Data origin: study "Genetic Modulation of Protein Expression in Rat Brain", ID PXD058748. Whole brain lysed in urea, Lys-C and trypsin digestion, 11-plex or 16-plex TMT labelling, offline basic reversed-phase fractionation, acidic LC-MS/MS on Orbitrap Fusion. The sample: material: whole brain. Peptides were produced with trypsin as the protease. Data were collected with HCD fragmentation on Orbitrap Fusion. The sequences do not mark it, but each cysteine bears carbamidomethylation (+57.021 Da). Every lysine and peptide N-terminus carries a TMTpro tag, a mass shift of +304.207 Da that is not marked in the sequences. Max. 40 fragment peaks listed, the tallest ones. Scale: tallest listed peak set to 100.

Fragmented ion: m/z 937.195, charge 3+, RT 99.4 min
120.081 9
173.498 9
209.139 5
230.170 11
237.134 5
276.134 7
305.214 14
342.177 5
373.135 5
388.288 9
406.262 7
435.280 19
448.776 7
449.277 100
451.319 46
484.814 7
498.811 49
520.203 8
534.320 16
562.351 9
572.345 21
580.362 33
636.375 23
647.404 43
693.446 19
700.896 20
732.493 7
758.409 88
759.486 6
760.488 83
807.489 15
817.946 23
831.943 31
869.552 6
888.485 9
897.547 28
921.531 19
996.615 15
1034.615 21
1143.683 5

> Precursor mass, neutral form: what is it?
Neutral mass = 3 × (m/z − 1.00728) = 2808.563 Da.

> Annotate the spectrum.
451.319 y1+, 580.362 y2+, 693.446 y3+, 807.489 y4+, 921.531 y5+, 1034.615 y6+, 406.262 b1+, 534.320 b2+, 647.404 b3+, 760.488 b4+, 897.547 b5+, 449.277 b5++, 996.615 b6+, 498.811 b6++, 1143.683 b7+, 572.345 b7++, 636.375 b8++, 700.896 b9++, 758.409 b10++, 831.943 b11++, 888.485 b12++, 562.351 y2-H2O+, 732.493 a4+, 869.552 a5+, 209.139 internal-HV-CO, 237.134 internal-HV, 276.134 internal-FQ, 342.177 internal-LNN, 373.135 internal-QED, 520.203 internal-FQED, 120.081 immonium F, 305.214 tag ion

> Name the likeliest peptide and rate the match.
TQLLHVFQEDFILNNLEK
Reliability: very high

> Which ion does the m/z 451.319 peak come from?
m/z 451.319 is y1+: the last residue (K), charge 1+.

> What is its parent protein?
DmX-like protein 1 (Dmxl1, A0A8I5ZU67), residues 827 to 844.